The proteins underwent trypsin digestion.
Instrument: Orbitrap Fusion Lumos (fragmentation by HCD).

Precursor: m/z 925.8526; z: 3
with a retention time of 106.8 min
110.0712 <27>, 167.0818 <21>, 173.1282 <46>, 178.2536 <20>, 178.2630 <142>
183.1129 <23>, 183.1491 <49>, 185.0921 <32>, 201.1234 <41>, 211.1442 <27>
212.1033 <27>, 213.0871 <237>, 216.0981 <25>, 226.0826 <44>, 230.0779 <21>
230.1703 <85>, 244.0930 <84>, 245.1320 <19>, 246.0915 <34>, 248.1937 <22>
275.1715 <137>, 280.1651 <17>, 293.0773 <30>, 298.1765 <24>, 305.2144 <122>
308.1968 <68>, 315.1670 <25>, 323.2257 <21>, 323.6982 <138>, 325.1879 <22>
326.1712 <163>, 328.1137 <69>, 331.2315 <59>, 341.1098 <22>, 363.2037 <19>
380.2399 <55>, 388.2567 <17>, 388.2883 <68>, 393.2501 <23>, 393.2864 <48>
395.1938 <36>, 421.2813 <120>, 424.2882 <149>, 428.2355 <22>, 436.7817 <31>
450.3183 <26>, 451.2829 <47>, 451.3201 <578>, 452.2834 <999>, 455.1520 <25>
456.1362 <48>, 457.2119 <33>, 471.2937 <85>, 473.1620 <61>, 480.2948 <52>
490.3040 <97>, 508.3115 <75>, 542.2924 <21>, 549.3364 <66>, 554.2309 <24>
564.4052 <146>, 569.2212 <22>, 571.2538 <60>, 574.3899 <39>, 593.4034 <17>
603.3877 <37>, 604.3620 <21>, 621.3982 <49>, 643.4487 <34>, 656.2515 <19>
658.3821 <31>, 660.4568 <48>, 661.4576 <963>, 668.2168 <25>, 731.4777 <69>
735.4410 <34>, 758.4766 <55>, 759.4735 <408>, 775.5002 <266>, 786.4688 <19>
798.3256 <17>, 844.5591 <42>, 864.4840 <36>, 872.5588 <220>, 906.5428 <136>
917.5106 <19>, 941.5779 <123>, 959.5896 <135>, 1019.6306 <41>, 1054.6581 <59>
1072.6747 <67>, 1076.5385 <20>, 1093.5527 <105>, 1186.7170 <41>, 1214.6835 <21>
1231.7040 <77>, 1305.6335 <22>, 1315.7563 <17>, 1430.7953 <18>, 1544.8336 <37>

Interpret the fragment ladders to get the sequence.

Precursor m/z = 925.8526, charge = 3+, neutral mass = 2774.536 Da.

y-ion ladder, read starting at the C-terminus, from H2O plus a proton (19.018):
y1 451.3201: +432.3023 = K(+304.21)
y2 564.4052: +113.0851 = L/I
y3 661.4576: +97.0524 = P
y4 775.5002: +114.0426 = N
y5 906.5428: +131.0426 = M
y6 1019.6306: +113.0878 = L/I
y8 1231.7040: +212.0734 = a mass that would fit D + P
From the final y ion to the full peptide (MH+): 1543.84 = a gap of unknown composition

From a start of one proton (1.007), the b ions read from the N-terminal end:
b1 452.2834: +451.2761 = F with the terminal +304.21
b2 549.3364: +97.0530 = P
b4 759.4735: +210.1371 = a mass that would fit L/I + P
b5 872.5588: +113.0853 = L/I
b6 959.5896: +87.0308 = S
b7 1072.6747: +113.0851 = L/I
b8 1186.7170: +114.0423 = N
b9 1315.7563: +129.0393 = E
b11 1544.8336: +229.0773 = a mass that would fit D + N

What the steps support is (+304.21)-FP(210.1371 Da)LSLNE(229.0773 Da)(212.0734 Da)LMNPLK(+304.21); they leave the rest open. Any L could be I.

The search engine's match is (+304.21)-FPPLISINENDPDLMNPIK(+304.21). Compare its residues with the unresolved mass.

210.1371: PL, 210.137 by calculation
229.0773: ND, 229.070 by calculation
212.0734: PD, 212.080 by calculation
Calculated mass 2774.517 Da; observed 2774.536 Da.

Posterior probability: 99%
Fragment ions:
451.3201: y1+
564.4052: y2+
661.4576: y3+
331.2315: y3++
775.5002: y4+
388.2567: y4++
906.5428: y5+
1019.6306: y6+
1231.7040: y8+
452.2834: b1+
549.3364: b2+
759.4735: b4+
872.5588: b5+
959.5896: b6+
1072.6747: b7+
1186.7170: b8+
1315.7563: b9+
1544.8336: b11+
643.4487: y3-H2O+
758.4766: y4-NH3+
1214.6835: y8-NH3+
941.5779: b6-H2O+
1054.6581: b7-H2O+
424.2882: a1+
731.4777: a4+
844.5591: a5+
173.1282: IS-CO internal
183.1129: IS-H2O internal
183.1491: PL-CO internal
185.0921: DP-CO internal
201.1234: IS internal
211.1442: PL internal
212.1033: NP internal
213.0871: DP internal
216.0981: NE-CO internal
226.0826: NE-H2O internal
230.0779: ND internal
244.0930: NE internal
245.1320: LM internal
246.0915: MN internal
308.1968: PPL internal
315.1670: SIN internal
325.1879: NPI internal
326.1712: PDL internal
328.1137: DPD internal
421.2813: PPLI internal
457.2119: PDLM internal
473.1620: NEND internal
508.3115: PPLIS internal
571.2538: PDLMN internal
621.3982: PPLISI internal
305.2144: whole tag